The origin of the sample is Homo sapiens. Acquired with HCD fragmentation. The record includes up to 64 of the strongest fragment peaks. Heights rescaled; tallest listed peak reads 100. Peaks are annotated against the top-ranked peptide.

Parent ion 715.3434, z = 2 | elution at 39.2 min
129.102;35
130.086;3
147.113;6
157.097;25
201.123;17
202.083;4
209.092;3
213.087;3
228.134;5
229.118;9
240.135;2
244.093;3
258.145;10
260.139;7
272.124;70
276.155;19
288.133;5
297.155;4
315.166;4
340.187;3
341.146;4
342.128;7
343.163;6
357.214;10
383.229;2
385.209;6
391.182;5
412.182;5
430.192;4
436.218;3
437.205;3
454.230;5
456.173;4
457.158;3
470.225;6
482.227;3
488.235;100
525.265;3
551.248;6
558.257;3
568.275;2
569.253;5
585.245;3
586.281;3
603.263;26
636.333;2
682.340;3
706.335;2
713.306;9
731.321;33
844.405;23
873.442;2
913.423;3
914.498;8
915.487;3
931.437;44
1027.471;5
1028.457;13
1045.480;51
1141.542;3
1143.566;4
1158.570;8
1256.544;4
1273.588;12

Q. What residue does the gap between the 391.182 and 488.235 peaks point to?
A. The step is 97.053; proline (P) has residue mass 97.053 and matches it.

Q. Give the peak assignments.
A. 147.11 is y1+ +K, 276.16 is y2+ +E, 391.18 is y3+ +D, 488.24 is y4+ +P, 603.26 is y5+ +D, 731.32 is y6+ +Q, 844.41 is y7+ +I, 931.44 is y8+ +S, 1045.48 is y9+ +N, 1158.57 is y10+ +L, 1273.59 is y11+ +D, 157.10 is b2+ +GV, 272.12 is b3+ +D, 385.21 is b4+ +L, 586.28 is b6+ +NS, 130.09 is y1-NH3+, 258.15 is y2-H2O+, 470.23 is y4-H2O+, 713.31 is y6-H2O+, 913.42 is y8-H2O+, 1027.47 is y9-H2O+, 1028.46 is y9-NH3+, 1141.54 is y10-NH3+, 482.23 is b5-NH3+, 568.28 is b6-H2O+, 569.25 is b6-NH3+, 682.34 is b7-NH3+, 129.10 is a2+, 357.21 is a4+, 706.34 is parent-H2O++, 201.12 is internal-SI, 202.08 is internal-NS, 213.09 is internal-DP, 228.13 is internal-LN, 229.12 is internal-DL, 244.09 is internal-QD, 297.16 is internal-LNS-H2O, 315.17 is internal-LNS, 341.15 is internal-QDP, 342.13 is internal-PDE, 343.16 is internal-DLN, 430.19 is internal-DLNS, 454.23 is internal-IQDP, 456.17 is internal-QDPD, 457.16 is internal-DPDE

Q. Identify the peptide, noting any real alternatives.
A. GVDLNSIQDPDEK - almost certain

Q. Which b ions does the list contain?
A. b2, b3, b4 and b6.

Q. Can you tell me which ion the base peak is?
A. Ion y4+ is the peak at m/z 488.235: the last 4 residues (PDEK), charge 1+.